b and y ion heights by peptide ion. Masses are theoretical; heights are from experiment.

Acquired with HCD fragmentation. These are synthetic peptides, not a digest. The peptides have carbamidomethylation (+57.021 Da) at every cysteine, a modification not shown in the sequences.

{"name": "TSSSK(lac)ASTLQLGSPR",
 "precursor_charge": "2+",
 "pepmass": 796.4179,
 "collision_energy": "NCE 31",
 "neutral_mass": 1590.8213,
 "msms": [[175.119, 214, "y(1)"], [189.087, 135, "b(2)"], [272.172, 323, "y(2)"], [276.119, 55, "b(3)"], [361.172, 22, "b(7)++"], [363.151, 57, "b(4)"], [416.225, 486, "y(4)"], [436.253, 9, "y(8)++"], [515.288, 4, "y(10)++"], [529.309, 249, "y(5)"], [563.267, 74, "b(5)"], [615.346, 10, "y(11)++"], [634.304, 48, "b(6)"], [657.368, 247, "y(6)"], [770.452, 257, "y(7)"], [871.500, 287, "y(8)"], [958.532, 796, "y(9)"], [1029.569, 999, "y(10)"], [1176.611, 5, "b(11)"], [1229.685, 121, "y(11)"], [1316.717, 109, "y(12)"], [1403.749, 126, "y(13)"]]}

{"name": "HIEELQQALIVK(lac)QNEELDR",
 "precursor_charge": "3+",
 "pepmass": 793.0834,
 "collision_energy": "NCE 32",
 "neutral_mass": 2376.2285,
 "msms": [[175.119, 583, "y(1)"], [251.150, 34, "b(2)"], [290.146, 139, "y(2)"], [331.161, 58, "y(5)++"], [375.693, 193, "b(6)++"], [380.193, 121, "b(3)"], [388.183, 85, "y(6)++"], [403.230, 100, "y(3)"], [439.722, 266, "b(7)++"], [475.241, 393, "b(8)++"], [509.235, 62, "b(4)"], [532.273, 159, "y(4)"], [552.270, 20, "y(8)++"], [601.804, 31, "y(9)++"], [622.320, 319, "b(5)"], [658.346, 20, "y(10)++"], [661.315, 124, "y(5)"], [714.888, 332, "y(11)++"], [750.378, 63, "b(6)"], [750.407, 9, "y(12)++"], [775.358, 999, "y(6)"], [814.436, 110, "y(13)++"], [878.437, 99, "b(7)"], [903.417, 259, "y(7)"], [923.489, 59, "b(15)++"], [949.474, 477, "b(8)"], [999.529, 33, "y(16)++"], [1044.552, 9, "b(17)++"], [1062.558, 201, "b(9)"], [1103.533, 222, "y(8)"], [1120.592, 8, "y(18)++"], [1175.642, 218, "b(10)"], [1202.601, 482, "y(9)"], [1274.710, 83, "b(11)"], [1315.685, 100, "y(10)"], [1428.769, 139, "y(11)"]]}

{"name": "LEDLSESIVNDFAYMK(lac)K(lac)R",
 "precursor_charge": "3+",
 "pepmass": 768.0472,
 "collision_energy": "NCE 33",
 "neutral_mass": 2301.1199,
 "msms": [[175.119, 799, "y(1)"], [243.134, 292, "b(2)"], [358.161, 341, "b(3)"], [375.235, 185, "y(2)"], [575.351, 546, "y(3)"], [706.392, 632, "y(4)"], [774.352, 100, "b(7)"], [808.411, 302, "y(12)++"], [869.455, 999, "y(5)"], [940.492, 685, "y(6)"], [1087.560, 172, "y(7)"], [1202.587, 221, "y(8)"], [1215.574, 96, "b(11)"], [1316.630, 147, "y(9)"]]}

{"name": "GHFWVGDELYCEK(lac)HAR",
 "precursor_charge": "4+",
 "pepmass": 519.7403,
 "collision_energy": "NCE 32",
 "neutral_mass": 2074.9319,
 "msms": [[175.119, 999, "y(1)"], [195.088, 144, "b(2)"], [246.156, 105, "y(2)"], [342.156, 364, "b(3)"], [383.215, 345, "y(3)"], [400.180, 41, "b(7)++"], [464.701, 5, "b(8)++"], [521.243, 19, "b(9)++"], [528.235, 99, "b(4)"], [583.331, 191, "y(4)"], [627.304, 65, "b(5)"], [684.325, 122, "b(6)"], [712.374, 130, "y(5)"], [928.395, 23, "b(8)"], [1041.479, 27, "b(9)"]]}

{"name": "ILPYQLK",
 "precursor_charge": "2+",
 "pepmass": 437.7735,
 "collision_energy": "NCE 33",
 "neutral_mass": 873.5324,
 "msms": [[147.113, 217, "y(1)"], [227.175, 257, "b(2)"], [260.197, 149, "y(2)"], [324.689, 393, "y(5)++"], [388.255, 203, "y(3)"], [551.319, 427, "y(4)"], [648.372, 999, "y(5)"], [761.456, 54, "y(6)"]]}

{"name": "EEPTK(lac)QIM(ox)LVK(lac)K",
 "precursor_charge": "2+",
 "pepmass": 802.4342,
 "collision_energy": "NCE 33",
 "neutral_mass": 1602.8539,
 "msms": [[147.113, 472, "y(1)"], [259.092, 236, "b(2)"], [347.229, 892, "y(2)"], [446.297, 193, "y(3)"], [559.381, 198, "y(4)"], [574.341, 138, "y(8)++"], [624.865, 64, "y(9)++"], [657.309, 48, "b(5)"], [673.392, 999, "y(10)++"], [706.417, 307, "y(5)"], [819.501, 373, "y(6)"], [947.559, 404, "y(7)"], [1147.676, 287, "y(8)"], [1248.723, 171, "y(9)"], [1345.776, 219, "y(10)"]]}

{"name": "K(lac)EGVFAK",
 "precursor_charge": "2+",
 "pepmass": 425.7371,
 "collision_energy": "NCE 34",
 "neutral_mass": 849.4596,
 "msms": [[147.113, 999, "y(1)"], [218.150, 471, "y(2)"], [330.166, 233, "b(2)"], [365.218, 394, "y(3)"], [387.187, 230, "b(3)"], [486.256, 140, "b(4)"], [521.308, 502, "y(5)"], [633.324, 66, "b(5)"], [650.351, 290, "y(6)"]]}

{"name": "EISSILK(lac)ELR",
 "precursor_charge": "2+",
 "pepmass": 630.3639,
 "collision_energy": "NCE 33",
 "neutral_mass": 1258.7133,
 "msms": [[175.119, 999, "y(1)"], [243.134, 97, "b(2)"], [288.203, 164, "y(2)"], [330.166, 89, "b(3)"], [417.198, 32, "b(4)"], [417.246, 162, "y(3)"], [422.245, 29, "b(7)++"], [465.785, 23, "y(7)++"], [543.308, 181, "b(9)++"], [617.362, 404, "y(4)"], [730.446, 314, "y(5)"], [930.562, 120, "y(7)"]]}

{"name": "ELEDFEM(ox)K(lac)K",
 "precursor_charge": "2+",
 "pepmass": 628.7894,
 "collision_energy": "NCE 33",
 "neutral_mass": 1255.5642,
 "msms": [[147.113, 412, "y(1)"], [243.134, 651, "b(2)"], [312.157, 46, "y(4)++"], [347.229, 736, "y(2)"], [372.177, 44, "b(3)"], [385.691, 144, "y(5)++"], [443.205, 37, "y(6)++"], [494.264, 779, "y(3)"], [507.726, 23, "y(7)++"], [623.307, 787, "y(4)"], [770.375, 780, "y(5)"], [885.402, 999, "y(6)"], [1014.445, 909, "y(7)"], [1127.529, 47, "y(8)"]]}

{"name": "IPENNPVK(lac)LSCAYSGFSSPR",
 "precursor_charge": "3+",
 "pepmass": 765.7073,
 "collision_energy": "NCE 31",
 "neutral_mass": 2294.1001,
 "msms": [[175.119, 450, "y(1)"], [211.144, 304, "b(2)"], [272.172, 248, "y(2)"], [340.187, 72, "b(3)"], [359.204, 328, "y(3)"], [446.236, 204, "y(4)"], [454.230, 40, "b(4)"], [482.759, 543, "b(8)++"], [539.301, 400, "b(9)++"], [568.273, 187, "b(5)"], [582.817, 141, "b(10)++"], [593.304, 333, "y(5)"], [650.326, 501, "y(6)"], [662.832, 27, "b(11)++"], [737.358, 999, "y(7)"], [764.394, 271, "b(7)"], [779.882, 124, "b(13)++"], [815.898, 137, "y(14)++"], [900.421, 741, "y(8)"], [964.510, 303, "b(8)"], [968.959, 38, "b(17)++"], [971.458, 208, "y(9)"], [1077.594, 75, "b(9)"], [1324.657, 42, "b(11)"]]}